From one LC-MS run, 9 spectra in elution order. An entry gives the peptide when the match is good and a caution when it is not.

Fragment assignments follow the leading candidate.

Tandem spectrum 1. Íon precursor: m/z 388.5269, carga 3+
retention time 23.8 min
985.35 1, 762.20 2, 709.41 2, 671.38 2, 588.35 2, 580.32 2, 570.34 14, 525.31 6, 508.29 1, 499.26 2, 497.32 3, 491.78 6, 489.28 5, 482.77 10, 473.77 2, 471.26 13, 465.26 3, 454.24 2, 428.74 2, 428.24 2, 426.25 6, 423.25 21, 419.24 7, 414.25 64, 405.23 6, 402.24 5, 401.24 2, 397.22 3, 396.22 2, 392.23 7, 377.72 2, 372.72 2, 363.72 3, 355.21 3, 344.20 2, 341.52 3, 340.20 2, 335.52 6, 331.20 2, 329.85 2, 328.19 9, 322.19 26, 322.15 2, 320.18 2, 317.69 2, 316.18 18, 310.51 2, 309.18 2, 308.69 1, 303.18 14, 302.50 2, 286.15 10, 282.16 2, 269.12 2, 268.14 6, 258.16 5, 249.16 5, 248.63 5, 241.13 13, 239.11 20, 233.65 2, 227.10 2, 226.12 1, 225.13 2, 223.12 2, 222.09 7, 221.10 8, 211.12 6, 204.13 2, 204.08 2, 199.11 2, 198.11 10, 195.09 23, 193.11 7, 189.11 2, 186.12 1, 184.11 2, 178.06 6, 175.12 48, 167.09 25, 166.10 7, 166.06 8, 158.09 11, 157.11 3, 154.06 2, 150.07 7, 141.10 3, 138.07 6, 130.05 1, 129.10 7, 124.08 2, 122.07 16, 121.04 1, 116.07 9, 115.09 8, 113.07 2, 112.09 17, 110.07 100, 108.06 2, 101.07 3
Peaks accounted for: 175.12 (y1 +R); 303.18 (y2 +Q); 402.24 (y3 +V); 239.11 (b2 +TH); 248.63 (b4++ +TR); 157.11 (y1-H2O); 158.09 (y1-NH3); 286.15 (y2-NH3); 471.26 (y4-H3PO4); 570.34 (y5-H3PO4); 363.72 (y6-H3PO4++); 414.25 (y7-H3PO4++); 482.77 (y8-H3PO4++); 221.10 (b2-H2O); 322.15 (b3-H2O); 211.12 (a2); 258.16 (internal-TR); 101.07 (immonium Q); 110.07 (immonium H); 112.09 (immonium R-NH3)
Interpretation: THTRVS[+79.9663]VQR
Confidence: likely, 80%
Other possibilities: THT[+79.9663]RVSVQR (unlikely, 20%)
The site of the modification is ambiguous.
Measured neutral mass: 1162.559 Da

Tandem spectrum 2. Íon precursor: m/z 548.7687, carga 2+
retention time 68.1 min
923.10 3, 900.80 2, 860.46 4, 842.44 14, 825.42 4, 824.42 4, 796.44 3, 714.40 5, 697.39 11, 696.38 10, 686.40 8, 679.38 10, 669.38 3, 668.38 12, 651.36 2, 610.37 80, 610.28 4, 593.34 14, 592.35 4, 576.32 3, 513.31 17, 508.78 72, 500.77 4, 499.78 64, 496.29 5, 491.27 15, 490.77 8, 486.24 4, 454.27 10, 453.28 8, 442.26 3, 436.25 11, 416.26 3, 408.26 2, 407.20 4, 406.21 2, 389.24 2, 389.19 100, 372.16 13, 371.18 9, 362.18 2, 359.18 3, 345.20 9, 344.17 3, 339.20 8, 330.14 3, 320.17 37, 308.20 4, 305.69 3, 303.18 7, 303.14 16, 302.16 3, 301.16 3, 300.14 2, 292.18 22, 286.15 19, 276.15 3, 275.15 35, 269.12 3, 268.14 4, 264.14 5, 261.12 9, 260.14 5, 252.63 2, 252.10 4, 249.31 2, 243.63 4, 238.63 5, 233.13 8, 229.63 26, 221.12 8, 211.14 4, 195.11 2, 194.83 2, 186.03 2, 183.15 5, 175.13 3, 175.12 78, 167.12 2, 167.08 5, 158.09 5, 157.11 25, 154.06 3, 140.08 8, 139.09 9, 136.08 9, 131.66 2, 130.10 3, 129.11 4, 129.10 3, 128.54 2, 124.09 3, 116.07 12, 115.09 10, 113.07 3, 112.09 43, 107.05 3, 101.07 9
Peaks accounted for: 175.12 (y1 +R); 303.18 (y2 +Q); 416.26 (y3 +I); 513.31 (y4 +P); 610.37 (y5 +P); 305.69 (y5++); 320.17 (b2 +RY); 157.11 (y1-H2O); 158.09 (y1-NH3); 286.15 (y2-NH3); 496.29 (y4-NH3); 593.34 (y5-NH3); 679.38 (y6-H3PO4); 842.44 (y7-H3PO4); 302.16 (b2-H2O); 303.14 (b2-NH3); 486.24 (b4-H3PO4); 243.63 (b4-H3PO4++); 696.38 (b6-H3PO4); 129.11 (a1); 292.18 (a2); 499.78 (p-H3PO4++); 167.12 (internal-PP-CO); 183.15 (internal-PI-CO); 195.11 (internal-PP); 211.14 (internal-PI); 308.20 (internal-PPI); 339.20 (internal-PIQ); 436.25 (internal-PPIQ); 101.07 (immonium Q); 112.09 (immonium R-NH3); 136.08 (immonium Y)
Interpretation: RYS[+79.9663]PPIQR
Confidence: confident, 99%
Mods: phosphorylation on S3
Measured neutral mass: 1095.523 Da
Order not shown by the fragments: R1-Y2

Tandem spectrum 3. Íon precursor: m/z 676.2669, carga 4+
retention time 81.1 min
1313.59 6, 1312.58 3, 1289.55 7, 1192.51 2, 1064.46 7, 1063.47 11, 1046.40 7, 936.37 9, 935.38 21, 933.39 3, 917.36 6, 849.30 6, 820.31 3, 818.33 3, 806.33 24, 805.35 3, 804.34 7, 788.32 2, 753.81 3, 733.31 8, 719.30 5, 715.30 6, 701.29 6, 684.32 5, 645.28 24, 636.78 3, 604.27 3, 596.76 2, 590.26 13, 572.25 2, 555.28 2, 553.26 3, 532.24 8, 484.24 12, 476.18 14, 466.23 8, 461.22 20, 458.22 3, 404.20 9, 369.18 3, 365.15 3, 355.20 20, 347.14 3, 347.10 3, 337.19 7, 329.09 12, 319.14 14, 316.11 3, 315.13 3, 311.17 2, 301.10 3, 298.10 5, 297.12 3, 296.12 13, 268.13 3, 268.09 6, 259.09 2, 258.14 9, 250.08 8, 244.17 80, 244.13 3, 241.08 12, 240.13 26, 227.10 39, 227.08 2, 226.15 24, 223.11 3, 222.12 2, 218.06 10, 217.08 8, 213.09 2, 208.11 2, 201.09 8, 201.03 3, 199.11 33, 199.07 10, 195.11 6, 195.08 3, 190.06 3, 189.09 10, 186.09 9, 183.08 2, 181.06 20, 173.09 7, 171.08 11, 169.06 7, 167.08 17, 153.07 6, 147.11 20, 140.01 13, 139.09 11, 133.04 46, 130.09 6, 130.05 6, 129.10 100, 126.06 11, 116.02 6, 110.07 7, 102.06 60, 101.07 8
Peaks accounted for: 147.11 (y1 +K); 244.17 (y2 +P); 404.20 (y3 +C[+57.0215]); 461.22 (y4 +G); 590.26 (y5 +E); 719.30 (y6 +E); 806.33 (y7 +S); 935.38 (y8 +E); 1063.47 (y9 +K); 532.24 (y9++); 1192.51 (y10 +E); 596.76 (y10++); 645.28 (y11++ +P); 753.81 (y13++ +GC[+57.0215]); 818.33 (y14++ +E); 217.08 (b2 +ES); 129.10 (y1-H2O); 130.09 (y1-NH3); 226.15 (y2-H2O); 572.25 (y5-H2O); 701.29 (y6-H2O); 788.32 (y7-H2O); 917.36 (y8-H2O); 636.78 (y11-NH3++); 199.07 (b2-H2O); 849.30 (b7-H2O); 102.06 (a1); 189.09 (a2); 298.10 (internal-EEG-H2O); 316.11 (internal-EEG); 337.19 (internal-PEK-H2O); 355.20 (internal-PEK); 458.22 (internal-EKEA); 484.24 (internal-PEKE); 555.28 (internal-PEKEA); 684.32 (internal-PEKEAE); 133.04 (immonium C(cam))
Interpretation: ESS[+79.9663]PEKEAEEGC[+57.0215]PEKESEEGC[+57.0215]PK
Confidence: probable, 95%
Mods: phosphorylation on S3, carbamidomethylation on C12 and carbamidomethylation on C21
Measured neutral mass: 2701.038 Da
Order not shown by the fragments: E1-S2, S3-E9, G11-C12

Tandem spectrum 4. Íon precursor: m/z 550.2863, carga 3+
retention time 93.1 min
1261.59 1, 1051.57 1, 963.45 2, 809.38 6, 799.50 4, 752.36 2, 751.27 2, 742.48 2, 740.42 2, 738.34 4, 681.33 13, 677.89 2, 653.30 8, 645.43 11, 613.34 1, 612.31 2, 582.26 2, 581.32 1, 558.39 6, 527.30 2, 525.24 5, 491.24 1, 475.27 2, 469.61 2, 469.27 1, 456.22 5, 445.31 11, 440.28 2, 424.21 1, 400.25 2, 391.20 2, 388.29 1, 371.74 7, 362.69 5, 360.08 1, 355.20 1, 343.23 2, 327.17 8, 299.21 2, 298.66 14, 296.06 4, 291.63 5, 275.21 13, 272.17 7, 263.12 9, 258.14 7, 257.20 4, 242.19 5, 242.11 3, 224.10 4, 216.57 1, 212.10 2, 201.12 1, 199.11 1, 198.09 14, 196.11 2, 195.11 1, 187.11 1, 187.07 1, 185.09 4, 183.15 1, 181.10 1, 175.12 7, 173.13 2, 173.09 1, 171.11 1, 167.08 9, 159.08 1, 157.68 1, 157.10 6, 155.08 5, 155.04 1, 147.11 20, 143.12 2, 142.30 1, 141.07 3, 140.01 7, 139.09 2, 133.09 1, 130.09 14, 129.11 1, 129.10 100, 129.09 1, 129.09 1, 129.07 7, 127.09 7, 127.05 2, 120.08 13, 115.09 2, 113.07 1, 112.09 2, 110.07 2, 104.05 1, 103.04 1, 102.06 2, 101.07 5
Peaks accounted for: 147.11 (y1 +K); 275.21 (y2 +K); 388.29 (y3 +L); 445.31 (y4 +G); 558.39 (y5 +L); 645.43 (y6 +S); 742.48 (y7 +P); 371.74 (y7++); 799.50 (y8 +G); 400.25 (y8++); 129.07 (b2 +AG); 296.06 (b3 +S[+79.9663]); 751.27 (b7); 129.10 (y1-H2O); 130.09 (y1-NH3); 257.20 (y2-H2O); 740.42 (y15-H3PO4++); 198.09 (b3-H3PO4); 653.30 (b7-H3PO4); 752.36 (b8-H3PO4); 809.38 (b9-H3PO4); 101.07 (a2); 224.10 (internal-GPS-H2O); 242.11 (internal-GPS); 258.14 (internal-SLG); 299.21 (internal-GLK); 355.20 (internal-GPSL); 456.22 (internal-PSRD); 612.31 (internal-PSRDVG); 112.09 (immonium R-NH3)
Interpretation: AGS[+79.9663]PSRDVGPSLGLKK
Confidence: confident, 98%
Mods: phosphorylation on S3
Measured neutral mass: 1647.837 Da
Order not shown by the fragments: A1-G2, P4-D7

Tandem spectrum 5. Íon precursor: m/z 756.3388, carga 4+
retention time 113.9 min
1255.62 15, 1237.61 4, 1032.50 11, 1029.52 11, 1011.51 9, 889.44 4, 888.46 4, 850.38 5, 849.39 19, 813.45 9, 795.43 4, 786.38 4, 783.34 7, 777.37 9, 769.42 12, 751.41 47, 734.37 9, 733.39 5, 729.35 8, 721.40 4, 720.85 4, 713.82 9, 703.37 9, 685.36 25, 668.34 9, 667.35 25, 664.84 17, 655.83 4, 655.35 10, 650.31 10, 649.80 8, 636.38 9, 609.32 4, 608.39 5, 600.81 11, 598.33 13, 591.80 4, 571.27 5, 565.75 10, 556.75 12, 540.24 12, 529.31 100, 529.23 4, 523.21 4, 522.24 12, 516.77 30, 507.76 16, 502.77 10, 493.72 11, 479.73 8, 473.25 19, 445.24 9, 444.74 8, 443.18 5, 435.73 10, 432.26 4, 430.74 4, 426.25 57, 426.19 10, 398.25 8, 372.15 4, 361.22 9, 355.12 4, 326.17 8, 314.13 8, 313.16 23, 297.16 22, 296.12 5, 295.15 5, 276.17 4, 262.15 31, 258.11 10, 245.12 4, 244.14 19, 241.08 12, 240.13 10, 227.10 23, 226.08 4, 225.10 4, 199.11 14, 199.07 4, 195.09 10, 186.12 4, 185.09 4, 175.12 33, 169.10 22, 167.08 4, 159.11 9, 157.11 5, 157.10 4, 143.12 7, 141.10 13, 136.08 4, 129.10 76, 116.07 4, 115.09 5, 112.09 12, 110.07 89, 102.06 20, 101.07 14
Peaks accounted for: 175.12 (y1 +R); 262.15 (y2 +S); 361.22 (y3 +V); 432.26 (y4 +A); 529.31 (y5 +P); 783.34 (y7 +SS[+79.9663]); 244.14 (b2 +RS); 849.39 (b7); 493.72 (b8++ +H); 522.24 (b9++ +G); 565.75 (b10++ +S); 649.80 (b12++ +PA); 713.82 (b13++ +Q); 157.11 (y1-H2O); 245.12 (y2-NH3); 598.33 (y6-H3PO4); 685.36 (y7-H3PO4); 813.45 (y8-H3PO4); 1029.52 (y10-H3PO4); 1255.62 (y12-H3PO4); 313.16 (b3-H3PO4); 426.25 (b4-H3PO4); 636.38 (b6-H3PO4); 751.41 (b7-H3PO4); 888.46 (b8-H3PO4); 444.74 (b8-H3PO4++); 473.25 (b9-H3PO4++); 516.77 (b10-H3PO4++); 556.75 (b10-H2O++); 600.81 (b12-H3PO4++); 664.84 (b13-H3PO4++); 729.35 (b14-H3PO4++); 786.38 (b15-H3PO4++); 141.10 (internal-PA-CO); 157.10 (internal-SP-CO); 167.08 (internal-SP-H2O); 169.10 (internal-PA); 185.09 (internal-SP); 195.09 (internal-HG); 199.11 (internal-PE-CO); 227.10 (internal-PE); 258.11 (internal-QE); 296.12 (internal-PES-H2O); 297.16 (internal-PAQ); 314.13 (internal-PES); 326.17 (internal-PLD); 372.15 (internal-QEN); 426.19 (internal-PAQE); 443.18 (internal-PESE); 540.24 (internal-PAQEN); 571.27 (internal-PESEK); 101.07 (immonium Q); 102.06 (immonium E); 110.07 (immonium H); 112.09 (immonium R-NH3); 445.24 (b8-H3PO4++ isotope)
Interpretation: RSS[+79.9663]LPLDHGSPAQENPESEKSS[+79.9663]PAVSR
Confidence: probable, 85%
Other possibilities: RS[+79.9663]SLPLDHGSPAQENPESEKSS[+79.9663]PAVSR (unlikely, 10%)
The site of the modification is ambiguous.
Mods: phosphorylation on S3 and phosphorylation on S22
Measured neutral mass: 3021.326 Da
Order not shown by the fragments: R1-S2, S3-D7, P11-A12, E14-K20, S21-S22

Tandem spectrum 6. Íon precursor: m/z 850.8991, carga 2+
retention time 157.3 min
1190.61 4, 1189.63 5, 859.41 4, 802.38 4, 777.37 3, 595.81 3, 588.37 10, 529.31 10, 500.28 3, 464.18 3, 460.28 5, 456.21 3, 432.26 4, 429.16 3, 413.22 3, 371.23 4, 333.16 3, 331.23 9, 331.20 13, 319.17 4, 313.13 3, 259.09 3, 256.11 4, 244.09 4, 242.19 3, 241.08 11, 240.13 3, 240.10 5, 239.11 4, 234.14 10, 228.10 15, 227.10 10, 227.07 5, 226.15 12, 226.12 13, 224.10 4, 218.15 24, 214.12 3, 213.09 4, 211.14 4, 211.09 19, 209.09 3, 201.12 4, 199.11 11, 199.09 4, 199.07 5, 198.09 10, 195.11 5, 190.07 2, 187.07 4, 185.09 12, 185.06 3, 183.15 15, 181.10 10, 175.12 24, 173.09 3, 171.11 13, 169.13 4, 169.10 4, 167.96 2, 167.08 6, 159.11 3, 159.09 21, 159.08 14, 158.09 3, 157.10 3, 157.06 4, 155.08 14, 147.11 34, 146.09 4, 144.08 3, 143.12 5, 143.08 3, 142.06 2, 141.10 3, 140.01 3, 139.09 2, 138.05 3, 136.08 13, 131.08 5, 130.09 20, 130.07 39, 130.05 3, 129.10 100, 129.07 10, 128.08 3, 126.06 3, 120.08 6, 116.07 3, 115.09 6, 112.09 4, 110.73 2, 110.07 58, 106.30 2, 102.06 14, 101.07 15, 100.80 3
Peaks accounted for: 147.11 (y1 +K); 218.15 (y2 +A); 331.23 (y3 +I); 460.28 (y4 +E); 588.37 (y5 +K); 1189.63 (y11); 159.08 (b2 +SA); 129.10 (y1-H2O); 130.09 (y1-NH3); 201.12 (y2-NH3); 228.10 (b3-H3PO4); 131.08 (a2); 101.07 (immonium Q); 102.06 (immonium E); 159.09 (immonium W)
Interpretation: SAS[+79.9663]WGSTDQLKEIAK
Confidence: likely, 75%
Other possibilities: S[+79.9663]ASWGSTDQLKEIAK (unlikely, 15%)
The site of the modification is ambiguous.
Measured neutral mass: 1699.784 Da

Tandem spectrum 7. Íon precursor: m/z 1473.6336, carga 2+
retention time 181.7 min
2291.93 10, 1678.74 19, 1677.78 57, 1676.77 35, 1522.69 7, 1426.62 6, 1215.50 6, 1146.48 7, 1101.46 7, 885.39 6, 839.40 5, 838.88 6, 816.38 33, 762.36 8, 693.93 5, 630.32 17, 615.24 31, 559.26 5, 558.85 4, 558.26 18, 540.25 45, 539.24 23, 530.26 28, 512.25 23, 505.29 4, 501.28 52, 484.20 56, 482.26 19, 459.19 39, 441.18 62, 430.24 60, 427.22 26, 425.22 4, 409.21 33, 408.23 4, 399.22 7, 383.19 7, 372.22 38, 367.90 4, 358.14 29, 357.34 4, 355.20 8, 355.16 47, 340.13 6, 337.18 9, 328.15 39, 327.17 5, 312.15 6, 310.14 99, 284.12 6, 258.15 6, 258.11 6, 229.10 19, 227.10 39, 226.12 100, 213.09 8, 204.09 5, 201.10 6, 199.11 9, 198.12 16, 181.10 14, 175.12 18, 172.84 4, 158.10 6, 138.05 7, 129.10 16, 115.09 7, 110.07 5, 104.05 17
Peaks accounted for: 175.12 (y1 +R); 430.24 (y4 +PTG); 501.28 (y5 +A); 630.32 (y6 +E); 816.38 (y8 +GE); 2291.93 (y21); 1146.48 (y21++); 229.10 (b2 +MP); 358.14 (b3 +E); 459.19 (b4 +T); 558.26 (b5 +V); 1676.77 (y17-H3PO4); 340.13 (b3-H2O); 441.18 (b4-H2O); 540.25 (b5-H2O); 201.10 (a2); 530.26 (a5); 310.14 (internal-PET-H2O); 327.17 (internal-APTG); 328.15 (internal-PET); 355.16 (internal-PQE); 427.22 (internal-PETV); 484.20 (internal-PQEE); 615.24 (internal-PQEEM); 104.05 (immonium M); 1677.78 (y17-H3PO4 isotope)
Interpretation: MPETVPQEEMPGPPLNSES[+79.9663]GEEAPTGR
Confidence: probable, 85%
Other possibilities: MPETVPQEEMPGPPLNS[+79.9663]ESGEEAPTGR (unlikely, 15%)
The site of the modification is ambiguous.
Mods: phosphorylation on S19
Measured neutral mass: 2945.253 Da
Order not shown by the fragments: M1-P2, Q7-S19, G20-E21, P24-G26

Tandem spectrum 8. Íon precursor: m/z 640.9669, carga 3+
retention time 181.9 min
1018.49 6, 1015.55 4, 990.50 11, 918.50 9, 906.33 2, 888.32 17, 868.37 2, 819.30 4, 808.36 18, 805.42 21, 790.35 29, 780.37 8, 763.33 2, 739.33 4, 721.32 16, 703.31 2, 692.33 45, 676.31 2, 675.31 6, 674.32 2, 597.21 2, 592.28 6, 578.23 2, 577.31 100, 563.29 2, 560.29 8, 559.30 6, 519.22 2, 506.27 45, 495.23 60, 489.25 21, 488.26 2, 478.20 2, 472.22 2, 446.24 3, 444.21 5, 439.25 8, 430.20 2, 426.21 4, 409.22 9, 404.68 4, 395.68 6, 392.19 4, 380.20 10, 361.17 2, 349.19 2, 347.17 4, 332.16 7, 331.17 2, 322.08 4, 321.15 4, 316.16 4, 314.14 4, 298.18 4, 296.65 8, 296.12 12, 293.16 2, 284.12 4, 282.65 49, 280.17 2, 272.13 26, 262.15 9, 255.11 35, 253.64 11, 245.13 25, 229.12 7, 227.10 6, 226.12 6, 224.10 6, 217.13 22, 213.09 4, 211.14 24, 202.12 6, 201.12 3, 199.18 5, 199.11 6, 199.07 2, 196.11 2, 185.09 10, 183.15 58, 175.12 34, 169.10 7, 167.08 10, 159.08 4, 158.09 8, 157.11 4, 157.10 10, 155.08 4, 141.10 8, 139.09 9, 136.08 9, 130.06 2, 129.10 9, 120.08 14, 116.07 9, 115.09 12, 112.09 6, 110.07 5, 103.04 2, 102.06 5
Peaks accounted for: 175.12 (y1 +R); 262.15 (y2 +S); 409.22 (y3 +F); 506.27 (y4 +P); 253.64 (y4++); 577.31 (y5 +A); 692.33 (y6 +D); 805.42 (y7 +L); 918.50 (y8 +L); 1015.55 (y9 +P); 272.13 (b2 +DR); 426.21 (b4 +PG); 819.30 (b7 +S[+79.9663]PE); 906.33 (b8 +S); 157.11 (y1-H2O); 158.09 (y1-NH3); 245.13 (y2-NH3); 392.19 (y3-NH3); 196.11 (y3-H2O++); 488.26 (y4-H2O); 489.25 (y4-NH3); 559.30 (y5-H2O); 674.32 (y6-H2O); 675.31 (y6-NH3); 255.11 (b2-NH3); 495.23 (b5-H3PO4); 592.28 (b6-H3PO4); 296.65 (b6-H3PO4++); 721.32 (b7-H3PO4); 361.17 (b7-H3PO4++); 808.36 (b8-H3PO4); 888.32 (b8-H2O); 404.68 (b8-H3PO4++); 1018.49 (b10-H3PO4); 141.10 (internal-AP-CO); 155.08 (internal-PG); 157.10 (internal-SP-CO); 167.08 (internal-SP-H2O); 169.10 (internal-AP); 183.15 (internal-PL-CO); 185.09 (internal-SP); 199.11 (internal-PE-CO); 201.12 (internal-LD-CO); 211.14 (internal-PL); 227.10 (internal-PE); 229.12 (internal-LD); 280.17 (internal-SPL-H2O); 284.12 (internal-DAP); 296.12 (internal-PES-H2O); 298.18 (internal-SPL); 314.14 (internal-PES); 316.16 (internal-APF); 322.08 (internal-PGS[+79.9663]); 332.16 (internal-PFS); 439.25 (internal-PLLD); 102.06 (immonium E); 112.09 (immonium R-NH3); 120.08 (immonium F)
Interpretation: DRPGS[+79.9663]PESPLLDAPFSR
Confidence: confident, 99%
Mods: phosphorylation on S5
Measured neutral mass: 1919.879 Da
Order not shown by the fragments: D1-R2, P3-G4, S5-E7

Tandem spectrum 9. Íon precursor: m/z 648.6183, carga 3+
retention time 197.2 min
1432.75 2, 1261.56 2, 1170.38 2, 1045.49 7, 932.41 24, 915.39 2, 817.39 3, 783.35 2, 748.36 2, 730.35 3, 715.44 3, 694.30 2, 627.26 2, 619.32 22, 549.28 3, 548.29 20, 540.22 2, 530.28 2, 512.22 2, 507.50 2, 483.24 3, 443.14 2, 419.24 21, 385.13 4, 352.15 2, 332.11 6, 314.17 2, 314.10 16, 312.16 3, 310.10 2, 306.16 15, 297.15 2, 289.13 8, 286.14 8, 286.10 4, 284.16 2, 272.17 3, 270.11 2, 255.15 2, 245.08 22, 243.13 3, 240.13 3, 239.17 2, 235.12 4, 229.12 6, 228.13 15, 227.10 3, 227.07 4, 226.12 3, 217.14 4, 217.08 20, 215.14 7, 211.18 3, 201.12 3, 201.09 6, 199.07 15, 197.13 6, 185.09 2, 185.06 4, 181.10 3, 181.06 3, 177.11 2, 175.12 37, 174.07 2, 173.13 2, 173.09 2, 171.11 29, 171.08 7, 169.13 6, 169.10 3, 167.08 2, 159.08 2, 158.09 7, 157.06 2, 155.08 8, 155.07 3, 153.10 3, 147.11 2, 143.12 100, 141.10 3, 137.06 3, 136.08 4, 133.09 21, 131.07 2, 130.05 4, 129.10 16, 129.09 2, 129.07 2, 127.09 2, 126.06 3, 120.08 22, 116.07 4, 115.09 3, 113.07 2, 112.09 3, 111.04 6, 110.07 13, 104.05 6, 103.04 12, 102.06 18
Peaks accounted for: 175.12 (y1 +R); 306.16 (y2 +M); 419.24 (y3 +L); 548.29 (y4 +E); 619.32 (y5 +A); 748.36 (y6 +E); 171.11 (b2 +GI); 228.13 (b3 +G); 158.09 (y1-NH3); 289.13 (y2-NH3); 530.28 (y4-H2O); 730.35 (y6-H2O); 817.39 (y7-H3PO4); 932.41 (y8-H3PO4); 153.10 (b2-H2O); 783.35 (b8-H2O); 143.12 (a2); 173.09 (internal-EA-CO); 199.07 (internal-ES-H2O); 201.09 (internal-EA); 201.12 (internal-LD-CO); 215.14 (internal-EL-CO); 217.08 (internal-ES); 227.07 (internal-DE-H2O); 229.12 (internal-LD); 243.13 (internal-EL); 245.08 (internal-DE); 286.14 (internal-GLD); 314.10 (internal-DES-H2O); 314.17 (internal-AEL); 332.11 (internal-DES); 102.06 (immonium E); 104.05 (immonium M); 112.09 (immonium R-NH3)
Interpretation: GIGLDESELDS[+79.9663]EAELMR
Confidence: confident, 98%
Mods: phosphorylation on S11
Measured neutral mass: 1942.833 Da
Order not shown by the fragments: G1-I2, L4-S11

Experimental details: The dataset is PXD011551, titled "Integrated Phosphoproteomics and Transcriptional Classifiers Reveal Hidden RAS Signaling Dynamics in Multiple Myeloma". The origin of the sample is Homo sapiens. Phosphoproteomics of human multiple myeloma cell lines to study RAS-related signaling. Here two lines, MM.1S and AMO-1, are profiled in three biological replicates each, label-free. Recorded for this sample: health: multiple myeloma; strain: MM.1S; extract: phosphopeptide enrichment (Fe3+-IMAC). The proteins were cleaved with trypsin. Recorded with HCD fragmentation (instrument: Q Exactive Plus).